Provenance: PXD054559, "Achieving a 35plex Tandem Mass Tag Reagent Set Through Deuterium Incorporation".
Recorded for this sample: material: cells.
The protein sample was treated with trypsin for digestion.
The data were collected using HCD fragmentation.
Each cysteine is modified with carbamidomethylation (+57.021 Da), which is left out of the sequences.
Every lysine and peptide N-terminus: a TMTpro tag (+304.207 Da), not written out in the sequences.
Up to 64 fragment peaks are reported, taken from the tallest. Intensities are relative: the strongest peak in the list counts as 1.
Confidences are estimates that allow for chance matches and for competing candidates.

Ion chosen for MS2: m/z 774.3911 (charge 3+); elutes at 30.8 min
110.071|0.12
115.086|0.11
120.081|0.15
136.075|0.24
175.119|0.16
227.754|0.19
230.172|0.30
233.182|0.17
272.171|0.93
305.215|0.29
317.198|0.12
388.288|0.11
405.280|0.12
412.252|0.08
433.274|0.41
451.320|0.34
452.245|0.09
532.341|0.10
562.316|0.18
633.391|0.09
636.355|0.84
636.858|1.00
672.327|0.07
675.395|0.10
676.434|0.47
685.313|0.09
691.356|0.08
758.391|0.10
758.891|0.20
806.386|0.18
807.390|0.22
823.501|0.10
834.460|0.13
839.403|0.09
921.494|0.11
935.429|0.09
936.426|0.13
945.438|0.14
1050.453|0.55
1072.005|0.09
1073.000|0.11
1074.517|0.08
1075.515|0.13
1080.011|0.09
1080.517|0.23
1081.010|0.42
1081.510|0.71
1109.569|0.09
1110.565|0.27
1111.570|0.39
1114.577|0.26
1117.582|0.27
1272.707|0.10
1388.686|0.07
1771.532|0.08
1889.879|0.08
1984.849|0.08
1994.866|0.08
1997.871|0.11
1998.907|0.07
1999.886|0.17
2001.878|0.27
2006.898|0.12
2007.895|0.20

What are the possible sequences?
1) QEEDEDYREFPQK, high

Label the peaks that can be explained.
imm(F) at 120.08, imm(Y) at 136.08, intact tag at 305.22, a1 at 405.28, y4^2 at 412.25, b1 at 433.27, y1 at 451.32, b2 at 562.32, y7^2 at 636.36, y7^2 M+1 at 636.86, y3 at 676.43, b8^2 at 685.31, b3 at 691.36, y9^2 at 758.39, b4 at 806.39, y10-NH3^2 at 807.39, y4 at 823.50, b5 at 935.43, y12-NH3^2 at 936.43, b6 at 1050.45
Probably co-isolated: QVTSNSLSGTQEDGLDDPR (3+), giving y1 at 175.12, y2 at 272.17, b2 at 532.34, b3 at 633.39, y6 at 672.33, b5 at 834.46, b6 at 921.49